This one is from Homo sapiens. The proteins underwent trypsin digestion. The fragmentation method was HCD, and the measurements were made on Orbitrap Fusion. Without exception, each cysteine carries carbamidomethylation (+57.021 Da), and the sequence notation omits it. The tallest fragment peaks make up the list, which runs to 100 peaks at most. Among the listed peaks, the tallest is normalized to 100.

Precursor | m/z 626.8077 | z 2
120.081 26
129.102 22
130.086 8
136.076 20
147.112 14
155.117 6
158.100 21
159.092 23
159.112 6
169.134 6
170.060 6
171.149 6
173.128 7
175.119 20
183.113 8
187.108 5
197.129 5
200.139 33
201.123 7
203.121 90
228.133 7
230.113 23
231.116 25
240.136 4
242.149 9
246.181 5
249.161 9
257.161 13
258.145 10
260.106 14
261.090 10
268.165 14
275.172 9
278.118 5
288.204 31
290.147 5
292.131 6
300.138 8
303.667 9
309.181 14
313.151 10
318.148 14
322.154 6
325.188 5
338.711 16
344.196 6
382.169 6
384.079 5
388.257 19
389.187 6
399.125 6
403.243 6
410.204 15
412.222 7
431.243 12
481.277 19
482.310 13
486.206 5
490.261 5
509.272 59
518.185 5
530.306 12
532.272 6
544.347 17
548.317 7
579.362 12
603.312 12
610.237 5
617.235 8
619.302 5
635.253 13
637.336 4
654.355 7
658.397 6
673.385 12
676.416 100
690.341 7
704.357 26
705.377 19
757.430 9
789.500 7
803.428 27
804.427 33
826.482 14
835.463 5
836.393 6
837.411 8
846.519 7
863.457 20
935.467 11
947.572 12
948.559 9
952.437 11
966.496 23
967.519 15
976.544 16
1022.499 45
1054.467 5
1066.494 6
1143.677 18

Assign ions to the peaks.
147.11 is y1 | 275.17 is y2 | 388.26 is y3 | 544.35 is y5 | 673.39 is y6 | 804.43 is y7 | 935.47 is y8 | 1022.50 is y9 | 231.12 is b2 | 318.15 is b3 | 129.10 is y1-H2O | 130.09 is y1-NH3 | 257.16 is y2-H2O | 258.15 is y2-NH3 | 300.14 is b3-H2O | 203.12 is a2

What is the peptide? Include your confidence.
MVSMMEGVIQK
Probability correct: 0.99
Other possibilities: -
Apparently also in the isolation window: NLPPSGAVPVTGIPPHVVK [z=3] - 228.13 is b2 | 246.18 is y2 | 325.19 is b3 | 482.31 is y4 | 509.27 is b5 | 579.36 is y5 | 676.42 is y6 | 789.50 is y7 | 846.52 is y8 | 947.57 is y9